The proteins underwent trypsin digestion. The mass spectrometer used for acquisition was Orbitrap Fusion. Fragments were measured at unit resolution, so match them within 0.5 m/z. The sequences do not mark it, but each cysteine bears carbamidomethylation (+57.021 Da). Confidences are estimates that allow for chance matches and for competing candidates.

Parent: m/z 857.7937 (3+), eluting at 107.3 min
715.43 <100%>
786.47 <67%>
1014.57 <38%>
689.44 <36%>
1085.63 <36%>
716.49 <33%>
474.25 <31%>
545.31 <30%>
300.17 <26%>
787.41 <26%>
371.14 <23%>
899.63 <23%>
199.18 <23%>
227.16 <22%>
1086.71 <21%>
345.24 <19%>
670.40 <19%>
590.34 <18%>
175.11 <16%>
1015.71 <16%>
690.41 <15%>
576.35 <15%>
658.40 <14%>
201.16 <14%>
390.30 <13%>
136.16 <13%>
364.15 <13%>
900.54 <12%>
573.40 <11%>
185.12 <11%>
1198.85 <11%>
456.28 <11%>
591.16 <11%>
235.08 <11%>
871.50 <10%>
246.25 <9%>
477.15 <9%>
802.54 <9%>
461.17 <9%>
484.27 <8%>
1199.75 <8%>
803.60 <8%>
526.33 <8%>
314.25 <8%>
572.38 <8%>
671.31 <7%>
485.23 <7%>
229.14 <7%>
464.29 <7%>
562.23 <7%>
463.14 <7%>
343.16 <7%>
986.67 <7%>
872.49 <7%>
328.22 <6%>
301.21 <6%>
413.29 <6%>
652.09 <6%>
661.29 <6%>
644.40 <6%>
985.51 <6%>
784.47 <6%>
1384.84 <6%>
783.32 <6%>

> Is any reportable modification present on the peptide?
None to report.

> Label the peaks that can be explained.
imm. Y	136.16
y1	175.11
a2	199.18
b2	227.16
y2-NH3	229.14
y2	246.25
y3-NH3	328.22
y3	345.24
b3	390.30
y4-H2O	456.28
b4	461.17
y4	474.25
y5	545.31
b5-H2O	572.38
b5	590.34
y6	658.40
b6	689.44
b6 iso1	690.41
y7	715.43
y7 iso1	716.49
b7-H2O	784.47
y8	786.47
y8 iso1	787.41
b7	802.54
b8-H2O	871.50
b8-H2O iso1	872.49
y9	899.63
y9 iso1	900.54
b9-H2O	985.51
b9-NH3	986.67
y10	1014.57
y10 iso1	1015.71
y11	1085.63
y11 iso1	1086.71
y14	1384.84

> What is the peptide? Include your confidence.
LIYAEVISNPSGEIADLAGLAEVAR
Confidence in the match: 0.99
Not ruled out: none